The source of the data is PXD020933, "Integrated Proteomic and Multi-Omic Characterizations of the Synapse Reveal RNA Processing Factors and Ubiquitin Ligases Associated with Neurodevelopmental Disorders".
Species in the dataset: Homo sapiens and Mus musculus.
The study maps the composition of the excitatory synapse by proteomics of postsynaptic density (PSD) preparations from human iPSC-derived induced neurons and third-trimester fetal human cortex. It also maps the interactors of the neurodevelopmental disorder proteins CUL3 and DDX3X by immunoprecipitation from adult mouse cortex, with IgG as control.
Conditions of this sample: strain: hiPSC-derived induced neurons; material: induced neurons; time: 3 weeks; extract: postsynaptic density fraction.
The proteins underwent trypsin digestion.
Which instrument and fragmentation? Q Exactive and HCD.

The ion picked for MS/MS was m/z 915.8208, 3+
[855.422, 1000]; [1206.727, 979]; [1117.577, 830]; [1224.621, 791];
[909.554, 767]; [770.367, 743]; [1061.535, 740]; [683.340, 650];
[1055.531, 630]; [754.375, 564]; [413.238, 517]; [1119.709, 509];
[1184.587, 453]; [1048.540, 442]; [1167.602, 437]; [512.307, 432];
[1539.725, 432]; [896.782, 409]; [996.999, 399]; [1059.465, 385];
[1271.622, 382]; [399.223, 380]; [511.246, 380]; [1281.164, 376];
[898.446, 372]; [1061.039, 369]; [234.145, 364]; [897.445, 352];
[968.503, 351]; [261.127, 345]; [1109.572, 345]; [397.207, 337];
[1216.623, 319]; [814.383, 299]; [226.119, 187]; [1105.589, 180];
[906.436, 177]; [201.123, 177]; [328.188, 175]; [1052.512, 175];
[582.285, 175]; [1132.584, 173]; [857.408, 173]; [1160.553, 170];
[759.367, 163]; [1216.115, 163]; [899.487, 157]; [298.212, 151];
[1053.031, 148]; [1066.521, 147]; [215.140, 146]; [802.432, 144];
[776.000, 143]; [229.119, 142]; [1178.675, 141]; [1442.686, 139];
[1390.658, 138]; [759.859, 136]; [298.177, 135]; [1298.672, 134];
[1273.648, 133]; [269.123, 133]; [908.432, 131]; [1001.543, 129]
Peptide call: ALLDVLQRPLSPGNSESLTATANYSK
Conf.: 0.99
Elemental formula: C119H197N33O41; Mass error: +2.2 ppm; Share of listed intensity explained: 71%; Bond coverage: 21 of 25; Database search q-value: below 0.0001; Stretches of unproven order: A1-L2, P9-L10, G13-N14, S25-K26
Fragment annotation: y(2) at 234.145; y(3) at 397.207; y(4) at 511.246; y(5) at 582.285; y(6) at 683.340; y(7) at 754.375; y(8) at 855.422; y(9) at 968.503; y(10) at 1055.531; y(11) at 1184.587; y(12) at 1271.622; y(14) at 1442.686; y(15) at 1539.725; y(15)^2+ at 770.367; y(19)^2+ at 996.999; y(20)^2+ at 1061.039; y(21)^2+ at 1117.577; y(23)^2+ at 1224.621; y(24)^2+ at 1281.164; b(3) at 298.212; b(4) at 413.238; b(5) at 512.307; b(8) at 909.554; b(10) at 1119.709; b(11) at 1206.727; y(20)-NH3^2+ at 1052.512; y(23)-NH3^2+ at 1216.115; b(22)-NH3^2+ at 1109.572; int(LS) at 201.123; int(LT) at 215.140; int(LD) at 229.119; int(PGN) at 269.123; int(PLS) at 298.177; int(LDV) at 328.188; y(20)^2+ isotope at 1061.535; y(23)-NH3^2+ isotope at 1216.623